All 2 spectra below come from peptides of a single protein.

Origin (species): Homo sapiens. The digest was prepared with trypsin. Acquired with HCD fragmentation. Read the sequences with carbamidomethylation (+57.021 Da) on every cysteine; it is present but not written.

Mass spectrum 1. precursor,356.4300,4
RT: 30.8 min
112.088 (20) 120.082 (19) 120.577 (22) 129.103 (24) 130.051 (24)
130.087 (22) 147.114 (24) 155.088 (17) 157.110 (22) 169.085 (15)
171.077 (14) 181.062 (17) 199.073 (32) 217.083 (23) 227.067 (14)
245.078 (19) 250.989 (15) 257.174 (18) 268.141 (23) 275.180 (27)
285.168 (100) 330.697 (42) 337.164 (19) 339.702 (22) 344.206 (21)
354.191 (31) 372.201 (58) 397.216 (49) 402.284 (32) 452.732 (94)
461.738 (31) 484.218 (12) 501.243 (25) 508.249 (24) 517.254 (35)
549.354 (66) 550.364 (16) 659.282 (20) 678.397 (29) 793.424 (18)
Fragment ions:
y1 147.114
y3 402.284
y4 549.354
y4^2 275.180
y5 678.397
y5^2 339.702
y6 793.424
y6^2 397.216
y7^2 461.738
b2 285.168
b3 372.201
b4 501.243
y1-H2O 129.103
y1-NH3 130.087
y5-H2O^2 330.697
y7-H2O^2 452.732
y8-H2O^2 517.254
b2-NH3 268.141
b3-H2O 354.191
b4-NH3 484.218
a2 257.174
a3 344.206
int. SE-H2O 199.073
int. SE 217.083
int. ED-H2O 227.067
int. ED 245.078
imm. R-NH3 112.088
imm. F 120.082
Candidates:
  RQSEEDEFRVK, 0.99

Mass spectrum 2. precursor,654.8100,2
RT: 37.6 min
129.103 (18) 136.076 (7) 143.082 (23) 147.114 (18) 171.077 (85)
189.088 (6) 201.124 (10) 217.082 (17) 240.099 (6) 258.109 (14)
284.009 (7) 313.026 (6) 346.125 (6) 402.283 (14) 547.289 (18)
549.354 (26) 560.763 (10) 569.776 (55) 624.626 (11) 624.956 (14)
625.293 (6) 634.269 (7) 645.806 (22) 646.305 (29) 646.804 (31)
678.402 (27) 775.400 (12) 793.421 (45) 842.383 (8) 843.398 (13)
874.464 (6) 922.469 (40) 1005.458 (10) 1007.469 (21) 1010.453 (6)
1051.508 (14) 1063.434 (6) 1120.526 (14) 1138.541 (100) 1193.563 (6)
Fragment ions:
y1 147.114
y3 402.283
y4 549.354
y5 678.402
y6 793.421
y7 922.469
y8 1051.508
y9 1138.541
y9^2 569.776
b1 171.077
b2 258.109
b8 1063.434
y1-H2O 129.103
y9-H2O 1120.526
y9-H2O^2 560.763
b2-H2O 240.099
a1 143.082
precursor-H2O^2 645.806
precursor-NH3^2 646.305
int. SE-CO 189.088
int. SE 217.082
int. SEE 346.125
precursor-NH3^2 isotope 646.804
Candidates:
  [Acetyl]-QSEEDEFRVK, 0.99

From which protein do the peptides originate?
PALM2-AKAP2 fusion protein (PALM2AKAP2, Q9Y2D5).

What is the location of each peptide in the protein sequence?
RQSEEDEFRVK (68-78), QSEEDEFRVK (69-78).

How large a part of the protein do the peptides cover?
Residues covered: 11; residues in the protein: 1103; coverage: 1%.